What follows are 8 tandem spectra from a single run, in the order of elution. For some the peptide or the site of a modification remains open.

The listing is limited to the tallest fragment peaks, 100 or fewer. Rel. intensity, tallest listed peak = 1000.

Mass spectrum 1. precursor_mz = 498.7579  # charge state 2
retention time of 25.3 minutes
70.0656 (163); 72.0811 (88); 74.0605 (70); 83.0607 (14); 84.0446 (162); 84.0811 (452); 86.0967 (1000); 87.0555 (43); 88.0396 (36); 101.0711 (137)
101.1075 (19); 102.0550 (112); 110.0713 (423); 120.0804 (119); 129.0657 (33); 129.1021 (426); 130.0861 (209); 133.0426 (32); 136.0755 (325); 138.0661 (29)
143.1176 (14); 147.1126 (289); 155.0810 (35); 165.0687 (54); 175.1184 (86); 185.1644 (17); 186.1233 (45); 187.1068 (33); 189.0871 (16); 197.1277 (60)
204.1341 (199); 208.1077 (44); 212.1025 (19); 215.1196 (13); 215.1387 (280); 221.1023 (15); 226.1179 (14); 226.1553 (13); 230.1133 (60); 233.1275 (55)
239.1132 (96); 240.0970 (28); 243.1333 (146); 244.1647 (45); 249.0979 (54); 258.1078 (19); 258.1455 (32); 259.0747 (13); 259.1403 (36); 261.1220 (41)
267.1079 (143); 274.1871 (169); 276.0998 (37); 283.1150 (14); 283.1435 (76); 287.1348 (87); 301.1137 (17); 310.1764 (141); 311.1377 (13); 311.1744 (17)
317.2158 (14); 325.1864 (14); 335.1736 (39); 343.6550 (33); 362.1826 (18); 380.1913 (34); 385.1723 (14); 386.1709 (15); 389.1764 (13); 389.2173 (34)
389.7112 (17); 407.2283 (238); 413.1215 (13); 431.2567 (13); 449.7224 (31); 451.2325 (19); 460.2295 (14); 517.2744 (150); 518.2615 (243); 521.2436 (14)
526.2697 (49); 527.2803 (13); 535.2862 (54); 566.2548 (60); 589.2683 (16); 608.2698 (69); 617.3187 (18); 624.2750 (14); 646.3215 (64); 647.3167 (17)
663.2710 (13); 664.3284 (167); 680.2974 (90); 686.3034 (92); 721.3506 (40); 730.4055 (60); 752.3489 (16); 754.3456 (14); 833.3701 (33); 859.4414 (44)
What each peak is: none
Call: not identified

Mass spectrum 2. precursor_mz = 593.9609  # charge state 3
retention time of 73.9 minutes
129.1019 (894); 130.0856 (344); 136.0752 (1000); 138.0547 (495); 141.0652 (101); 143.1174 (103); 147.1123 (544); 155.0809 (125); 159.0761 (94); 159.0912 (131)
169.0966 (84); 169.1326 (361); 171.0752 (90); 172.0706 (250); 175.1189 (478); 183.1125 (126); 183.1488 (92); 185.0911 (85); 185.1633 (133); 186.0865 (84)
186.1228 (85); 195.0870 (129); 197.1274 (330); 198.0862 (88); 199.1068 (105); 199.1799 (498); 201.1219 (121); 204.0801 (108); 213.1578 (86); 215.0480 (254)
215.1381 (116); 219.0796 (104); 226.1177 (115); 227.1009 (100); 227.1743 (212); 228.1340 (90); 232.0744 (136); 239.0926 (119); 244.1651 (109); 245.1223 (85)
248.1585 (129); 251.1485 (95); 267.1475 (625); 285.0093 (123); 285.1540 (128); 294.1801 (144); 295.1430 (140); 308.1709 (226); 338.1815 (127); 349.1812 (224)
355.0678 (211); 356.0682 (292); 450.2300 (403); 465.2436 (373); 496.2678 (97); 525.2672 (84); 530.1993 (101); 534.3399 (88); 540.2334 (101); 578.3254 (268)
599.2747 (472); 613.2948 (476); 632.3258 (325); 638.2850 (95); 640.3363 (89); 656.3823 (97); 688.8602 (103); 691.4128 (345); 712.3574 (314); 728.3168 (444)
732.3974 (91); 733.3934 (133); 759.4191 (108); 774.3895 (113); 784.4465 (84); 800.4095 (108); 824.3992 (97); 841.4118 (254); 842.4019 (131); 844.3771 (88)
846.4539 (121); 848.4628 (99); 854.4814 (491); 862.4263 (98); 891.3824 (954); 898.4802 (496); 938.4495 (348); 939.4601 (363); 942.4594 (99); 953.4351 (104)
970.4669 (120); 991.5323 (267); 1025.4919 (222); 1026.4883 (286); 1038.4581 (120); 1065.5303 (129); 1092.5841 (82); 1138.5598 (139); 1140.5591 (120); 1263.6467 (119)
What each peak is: y1 = 147.11 | y2 = 294.18 | y4 = 465.24 | y5 = 578.33 | y6 = 691.41 | y7 = 854.48 | y8 = 991.53 | y8(2+) = 496.27 | y9 = 1092.58 | y11 = 1263.65 | y11(2+) = 632.33 | y12(2+) = 688.86 | y14(2+) = 774.39 | b2 = 232.07 | y1-H2O = 129.10 | y1-NH3 = 130.09 | a2 = 204.08 | internal-GNL = 285.15 | immonium Y = 136.08
Call: AC[+57.0215]GNLGNTHYLLGNFK at M+1
Match confidence: 0.99
Modifications: carbamidomethylation on C2

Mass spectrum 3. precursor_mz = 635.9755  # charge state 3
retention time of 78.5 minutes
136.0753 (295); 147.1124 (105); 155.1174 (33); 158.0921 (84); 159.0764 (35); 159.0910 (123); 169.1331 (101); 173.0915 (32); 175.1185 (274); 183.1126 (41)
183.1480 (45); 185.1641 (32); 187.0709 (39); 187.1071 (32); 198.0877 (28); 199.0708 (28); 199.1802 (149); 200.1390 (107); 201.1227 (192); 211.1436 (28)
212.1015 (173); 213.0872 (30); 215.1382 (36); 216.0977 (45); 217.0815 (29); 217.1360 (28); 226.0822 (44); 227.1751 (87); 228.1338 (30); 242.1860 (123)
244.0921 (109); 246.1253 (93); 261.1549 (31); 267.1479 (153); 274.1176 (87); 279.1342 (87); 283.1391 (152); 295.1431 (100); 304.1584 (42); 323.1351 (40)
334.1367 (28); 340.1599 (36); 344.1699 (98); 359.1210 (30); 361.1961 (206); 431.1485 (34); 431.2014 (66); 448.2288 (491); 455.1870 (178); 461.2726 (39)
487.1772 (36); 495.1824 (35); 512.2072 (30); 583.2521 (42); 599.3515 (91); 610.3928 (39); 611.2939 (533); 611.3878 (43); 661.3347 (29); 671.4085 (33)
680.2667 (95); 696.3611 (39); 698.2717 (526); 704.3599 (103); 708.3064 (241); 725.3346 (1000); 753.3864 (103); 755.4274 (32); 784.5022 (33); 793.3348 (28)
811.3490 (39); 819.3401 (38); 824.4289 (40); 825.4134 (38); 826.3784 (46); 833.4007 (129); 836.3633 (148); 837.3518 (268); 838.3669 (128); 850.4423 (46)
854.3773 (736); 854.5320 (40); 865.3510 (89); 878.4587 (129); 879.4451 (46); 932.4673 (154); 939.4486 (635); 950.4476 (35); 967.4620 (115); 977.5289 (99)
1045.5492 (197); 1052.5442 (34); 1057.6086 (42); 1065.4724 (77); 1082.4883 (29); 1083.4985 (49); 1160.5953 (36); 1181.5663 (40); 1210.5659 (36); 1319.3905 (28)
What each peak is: y1 = 175.12 | y2 = 361.20 | y3 = 448.23 | y4 = 611.29 | y5 = 725.33 | y6 = 854.38 | y7 = 967.46 | y8 = 1082.49 | b2 = 242.19 | b7 = 696.36 | b8 = 753.39 | b9 = 824.43 | b10 = 939.45 | b11 = 1052.54 | b12 = 1181.57 | y1-NH3 = 158.09 | y2-NH3 = 344.17 | y3-NH3 = 431.20 | y5-NH3 = 708.31 | y6-H2O = 836.36 | y6-NH3 = 837.35 | y8-NH3 = 1065.47 | internal-AD-CO = 159.08 | internal-AD = 187.07 | internal-PN = 212.10 | internal-EN-CO = 216.10 | internal-EN-H2O = 226.08 | internal-EN = 244.09 | internal-SW-CO = 246.13 | internal-SW = 274.12 | internal-PNA = 283.14 | internal-PNAG = 340.16 | internal-N[+0.9840]GAD = 359.12 | internal-PNAGN[+0.9840] = 455.19 | internal-PNAGN[+0.9840]G = 512.21 | immonium Y = 136.08 | immonium W = 159.09
Call: LKPNAGN[+0.9840]GADLENYSWR
Match confidence: 0.85
Lower-ranked matches: LKPN[+0.9840]AGNGADLENYSWR [0.10]
Too few site-determining ions to place the modification firmly.
Modifications: deamidation on N7

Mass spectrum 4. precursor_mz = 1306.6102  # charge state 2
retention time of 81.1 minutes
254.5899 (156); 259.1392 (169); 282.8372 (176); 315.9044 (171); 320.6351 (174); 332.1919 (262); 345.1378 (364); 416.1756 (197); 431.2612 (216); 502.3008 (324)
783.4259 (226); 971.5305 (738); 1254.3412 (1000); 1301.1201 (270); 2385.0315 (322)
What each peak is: y3 = 332.19 | y4 = 431.26 | y5 = 502.30 | y11 = 971.53 | b3 = 345.14 | b4 = 416.18 | y8-NH3 = 783.43
Call: TQDAYANQQEDQFTGGGLGQAVNAK at M+1
Match confidence: 0.85
Lower-ranked matches: anything else [0.15]
Modifications: none

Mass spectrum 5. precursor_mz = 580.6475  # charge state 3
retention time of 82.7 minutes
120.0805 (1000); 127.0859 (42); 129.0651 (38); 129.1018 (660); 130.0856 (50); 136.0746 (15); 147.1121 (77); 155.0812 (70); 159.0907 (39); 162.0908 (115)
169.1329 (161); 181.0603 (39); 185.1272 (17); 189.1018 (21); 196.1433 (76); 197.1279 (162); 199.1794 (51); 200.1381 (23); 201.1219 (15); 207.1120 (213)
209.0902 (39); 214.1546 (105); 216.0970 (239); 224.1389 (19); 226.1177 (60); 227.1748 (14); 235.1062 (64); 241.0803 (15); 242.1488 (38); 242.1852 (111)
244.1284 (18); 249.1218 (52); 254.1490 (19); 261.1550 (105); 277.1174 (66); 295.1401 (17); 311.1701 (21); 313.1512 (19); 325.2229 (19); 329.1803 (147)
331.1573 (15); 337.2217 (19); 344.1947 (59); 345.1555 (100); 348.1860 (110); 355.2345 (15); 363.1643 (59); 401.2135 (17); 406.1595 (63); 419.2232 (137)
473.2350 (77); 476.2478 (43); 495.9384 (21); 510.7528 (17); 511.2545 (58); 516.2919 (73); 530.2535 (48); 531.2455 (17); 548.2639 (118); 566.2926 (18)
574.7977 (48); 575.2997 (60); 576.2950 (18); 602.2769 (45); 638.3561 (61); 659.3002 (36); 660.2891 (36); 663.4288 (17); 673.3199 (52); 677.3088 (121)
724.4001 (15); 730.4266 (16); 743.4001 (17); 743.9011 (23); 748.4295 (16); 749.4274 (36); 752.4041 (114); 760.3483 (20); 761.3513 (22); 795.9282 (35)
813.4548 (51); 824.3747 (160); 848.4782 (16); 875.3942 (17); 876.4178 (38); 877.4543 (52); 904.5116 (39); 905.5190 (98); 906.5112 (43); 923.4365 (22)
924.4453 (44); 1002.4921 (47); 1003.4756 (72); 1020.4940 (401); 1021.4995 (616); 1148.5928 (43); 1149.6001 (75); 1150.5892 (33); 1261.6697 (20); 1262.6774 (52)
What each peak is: y1 = 147.11 | y2 = 261.16 | y3 = 348.19 | y4 = 419.22 | y5 = 548.26 | y6 = 677.31 | y7 = 824.37 | y8 = 923.44 | y9 = 1020.49 | y9(2+) = 510.75 | y10 = 1148.59 | y10(2+) = 574.80 | y11 = 1261.67 | b2 = 235.11 | b3 = 363.16 | b4 = 476.25 | y1-H2O = 129.10 | y1-NH3 = 130.09 | y2-NH3 = 244.13 | y3-NH3 = 331.16 | y4-H2O = 401.21 | y5-H2O = 530.25 | y6-H2O = 659.30 | y9-H2O = 1002.49 | y9-NH3 = 1003.48 | y13-NH3(2+) = 743.40 | b3-H2O = 345.16 | a2 = 207.11 | internal-PV-CO = 169.13 | internal-PV = 197.13 | internal-IL-CO = 199.18 | internal-QI-CO = 214.15 | internal-SQ = 216.10 | internal-IL = 227.17 | internal-QI = 242.15 | internal-LK = 242.19 | internal-FE-CO = 249.12 | internal-FE = 277.12 | internal-SQI-H2O = 311.17 | internal-KPV = 325.22 | internal-SQI = 329.18 | internal-PVF = 344.19 | internal-QIL = 355.23 | internal-FEE = 406.16 | internal-PVFE = 473.24 | internal-PVFEE = 602.28 | internal-PVFEEA = 673.32 | immonium F = 120.08 | y9(2+)+i = 511.25 | y10(2+)+i = 575.30 | y13-NH3(2+)+i = 743.90 | y8+i = 924.45 | y9+i = 1021.50 | y10+i = 1149.60 | y11+i = 1262.68
Call: FSQILKPVFEEASNK at M+3
Match confidence: 0.99
Modifications: none

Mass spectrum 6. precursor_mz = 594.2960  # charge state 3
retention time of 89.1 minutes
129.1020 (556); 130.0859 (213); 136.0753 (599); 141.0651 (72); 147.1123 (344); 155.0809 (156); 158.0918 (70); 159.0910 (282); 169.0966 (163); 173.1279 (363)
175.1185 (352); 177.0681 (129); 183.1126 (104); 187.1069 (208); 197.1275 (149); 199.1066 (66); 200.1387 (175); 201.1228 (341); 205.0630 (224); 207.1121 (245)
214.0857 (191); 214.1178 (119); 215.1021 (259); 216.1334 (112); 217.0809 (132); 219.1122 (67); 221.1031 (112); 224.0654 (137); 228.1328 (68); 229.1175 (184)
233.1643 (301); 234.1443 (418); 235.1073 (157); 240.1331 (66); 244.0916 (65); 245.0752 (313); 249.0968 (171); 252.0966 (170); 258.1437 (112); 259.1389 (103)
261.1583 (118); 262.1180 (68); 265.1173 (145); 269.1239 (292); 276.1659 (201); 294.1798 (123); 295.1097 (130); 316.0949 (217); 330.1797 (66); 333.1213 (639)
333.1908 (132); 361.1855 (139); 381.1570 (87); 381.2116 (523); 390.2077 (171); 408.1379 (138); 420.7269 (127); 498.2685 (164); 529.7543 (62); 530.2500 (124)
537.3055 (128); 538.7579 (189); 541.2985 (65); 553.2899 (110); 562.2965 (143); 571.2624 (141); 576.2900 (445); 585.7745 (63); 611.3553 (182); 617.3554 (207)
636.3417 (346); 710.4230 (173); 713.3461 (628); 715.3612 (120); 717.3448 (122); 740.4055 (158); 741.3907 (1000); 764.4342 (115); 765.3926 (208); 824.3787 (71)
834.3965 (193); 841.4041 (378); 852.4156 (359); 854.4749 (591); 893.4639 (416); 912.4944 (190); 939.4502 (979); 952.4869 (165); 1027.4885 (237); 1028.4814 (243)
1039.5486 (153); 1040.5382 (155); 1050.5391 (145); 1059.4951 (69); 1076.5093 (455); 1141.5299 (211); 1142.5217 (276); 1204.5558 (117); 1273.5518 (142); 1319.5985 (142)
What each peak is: y1 = 175.12 | y2 = 276.17 | y5 = 636.34 | y6 = 765.39 | y7 = 852.42 | y8 = 939.45 | y9 = 1076.51 | y9(2+) = 538.76 | y10 = 1204.56 | y11 = 1319.60 | b2 = 201.12 | y1-NH3 = 158.09 | y2-NH3 = 259.14 | y9-NH3 = 1059.50 | y9-H2O(2+) = 529.75 | y9-NH3(2+) = 530.25 | b2-H2O = 183.11 | b3-H2O = 330.18 | a2 = 173.13 | internal-FNV = 361.19
Call: LSFLDQHSSEFNVTR at M+1
Match confidence: 0.99
Modifications: none

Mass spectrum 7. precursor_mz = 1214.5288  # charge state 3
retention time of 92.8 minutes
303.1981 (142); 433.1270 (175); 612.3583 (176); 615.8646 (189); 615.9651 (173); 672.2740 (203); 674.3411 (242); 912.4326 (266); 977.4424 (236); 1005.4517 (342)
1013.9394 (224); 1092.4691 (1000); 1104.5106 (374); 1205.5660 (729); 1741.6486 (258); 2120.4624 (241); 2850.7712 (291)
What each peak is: y3 = 303.20 | y7 = 674.34 | y10 = 1005.45 | y11 = 1092.47 | y12 = 1205.57 | b9 = 1104.51
Call: M[+15.9949]KGPC[+57.0215]C[+57.0215]IIQGPC[+57.0215]C[+57.0215]PQDQEFIISSEDGANEVGK at M+1
Match confidence: 0.35
Lower-ranked matches: M[+15.9949]KGPC[+57.0215]C[+57.0215]IIQGPC[+57.0215]C[+57.0215]PQDQ[+0.9840]EFIISSEDGANEVGK [0.10]; M[+15.9949]KGPC[+57.0215]C[+57.0215]IIQGPC[+57.0215]C[+57.0215]PQ[+0.9840]DQEFIISSEDGANEVGK [0.10]; anything else [0.45]
Deamidation and a 13C precursor both add about 1 Da.

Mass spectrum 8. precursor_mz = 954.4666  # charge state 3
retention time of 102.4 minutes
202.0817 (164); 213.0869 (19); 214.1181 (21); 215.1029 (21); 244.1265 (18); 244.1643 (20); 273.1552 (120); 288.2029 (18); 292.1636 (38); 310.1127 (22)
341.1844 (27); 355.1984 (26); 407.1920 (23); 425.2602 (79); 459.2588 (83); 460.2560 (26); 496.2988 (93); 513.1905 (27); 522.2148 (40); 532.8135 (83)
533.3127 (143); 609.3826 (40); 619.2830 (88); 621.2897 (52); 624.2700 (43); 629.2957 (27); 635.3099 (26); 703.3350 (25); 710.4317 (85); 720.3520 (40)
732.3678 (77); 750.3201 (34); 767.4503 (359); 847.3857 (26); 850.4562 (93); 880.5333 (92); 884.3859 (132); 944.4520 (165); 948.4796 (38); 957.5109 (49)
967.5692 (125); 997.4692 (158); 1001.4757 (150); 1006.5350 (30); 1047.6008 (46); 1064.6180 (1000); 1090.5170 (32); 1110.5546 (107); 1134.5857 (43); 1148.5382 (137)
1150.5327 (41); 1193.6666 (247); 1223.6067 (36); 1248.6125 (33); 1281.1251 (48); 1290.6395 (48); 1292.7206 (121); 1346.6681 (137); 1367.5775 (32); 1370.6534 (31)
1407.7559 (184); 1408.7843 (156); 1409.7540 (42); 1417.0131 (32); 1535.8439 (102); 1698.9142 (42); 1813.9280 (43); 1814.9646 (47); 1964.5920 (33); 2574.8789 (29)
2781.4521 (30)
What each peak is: y2 = 288.20 | y3 = 425.26 | y4 = 496.30 | y5 = 609.38 | y6 = 710.43 | y7 = 767.45 | y8 = 880.53 | y9 = 967.57 | y10 = 1064.62 | y10(2+) = 532.81 | y11 = 1193.67 | y12 = 1292.72 | y13 = 1407.76 | y14 = 1535.84 | y15 = 1698.91 | y16 = 1813.93 | y18(2+) = 1006.54 | y22(2+) = 1223.61 | y23(2+) = 1281.13 | b3 = 202.08 | y10-NH3 = 1047.60 | b6-H2O = 513.19 | internal-GGV = 214.12 | internal-VD = 215.10 | internal-KD = 244.13 | internal-YK = 292.16 | internal-PSLG = 355.20 | internal-DYK = 407.19 | internal-DYKD = 522.21
Call: SGGVDN[+0.9840]GM[+15.9949]DVVDYKDVEPSLGTLAHIR
Match confidence: 0.75
Lower-ranked matches: SGGVDNGM[+15.9949]DVVDYKDVEPSLGTLAHIR at M+1 [0.15]
Deamidation and a 13C precursor both add about 1 Da.

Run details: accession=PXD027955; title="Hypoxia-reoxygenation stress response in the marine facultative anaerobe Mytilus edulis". The specimen is from Mytilus edulis. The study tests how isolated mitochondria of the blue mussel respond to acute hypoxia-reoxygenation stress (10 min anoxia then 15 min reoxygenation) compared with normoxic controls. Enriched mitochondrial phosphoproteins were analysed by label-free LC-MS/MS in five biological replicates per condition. Experimental condition: material: digestive gland mitochondria; extract: phosphoprotein enrichment; treatment: normoxic control. The digesting enzyme was trypsin. Measurements were performed with Q Exactive as the instrument.